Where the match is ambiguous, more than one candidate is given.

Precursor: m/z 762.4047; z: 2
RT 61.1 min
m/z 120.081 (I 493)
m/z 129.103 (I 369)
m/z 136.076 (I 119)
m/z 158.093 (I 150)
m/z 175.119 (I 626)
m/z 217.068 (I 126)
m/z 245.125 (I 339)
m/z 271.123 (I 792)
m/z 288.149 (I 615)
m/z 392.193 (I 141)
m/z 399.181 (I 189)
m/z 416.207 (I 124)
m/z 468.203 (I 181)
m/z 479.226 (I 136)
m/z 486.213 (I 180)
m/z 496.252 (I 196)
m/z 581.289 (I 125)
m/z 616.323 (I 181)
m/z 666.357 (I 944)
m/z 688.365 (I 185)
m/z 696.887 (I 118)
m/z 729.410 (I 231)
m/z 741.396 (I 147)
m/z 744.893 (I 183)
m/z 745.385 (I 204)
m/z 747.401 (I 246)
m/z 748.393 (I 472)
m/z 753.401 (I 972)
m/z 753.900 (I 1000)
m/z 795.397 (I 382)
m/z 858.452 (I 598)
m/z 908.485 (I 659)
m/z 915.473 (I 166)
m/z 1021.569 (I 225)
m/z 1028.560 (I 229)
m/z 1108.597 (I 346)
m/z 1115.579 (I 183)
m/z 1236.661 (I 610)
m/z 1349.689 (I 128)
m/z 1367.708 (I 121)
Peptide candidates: {"MRQSILEGLSFSR": 0.99}
Chemical formula: C65H110N20O20S | Calculated mass: 1522.7926 Da | Precursor error: +1.5 ppm | Share of listed intensity explained: 83% | Bond coverage: 11 of 12 | Protein's organism: Mus musculus
Peaks accounted for: {"F immonium": 120.081, "y1-NH3": 158.093, "y1": 175.119, "y2-NH3": 245.125, "b2-NH3": 271.123, "b2": 288.149, "y3-NH3": 392.193, "b3-NH3": 399.181, "b3": 416.207, "y4-NH3": 479.226, "b4-NH3": 486.213, "y4": 496.252, "b5": 616.323, "y6": 666.357, "y12-NH3 2+": 688.365, "y12 2+": 696.887, "b6": 729.410, "precursor-H2O 2+": 753.401, "precursor-H2O 2+ isotope": 753.900, "y7": 795.397, "b7": 858.452, "y8": 908.485, "b8": 915.473, "y9": 1021.569, "b9": 1028.560, "y10": 1108.597, "b10": 1115.579, "y11": 1236.661, "b12": 1349.689}

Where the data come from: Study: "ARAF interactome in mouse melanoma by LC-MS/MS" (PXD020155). The sample derives from Mus musculus. Experimental condition: strain: NRAS-mutated mouse melanoma cells; material: cultured melanoma cells; medium: HAM F-12 with 10% fetal bovine serum; extract: anti-ARAF immunoprecipitation, on-bead tryptic digest. enzyme=trypsin. How were the spectra acquired? On Q Exactive HF-X, using HCD.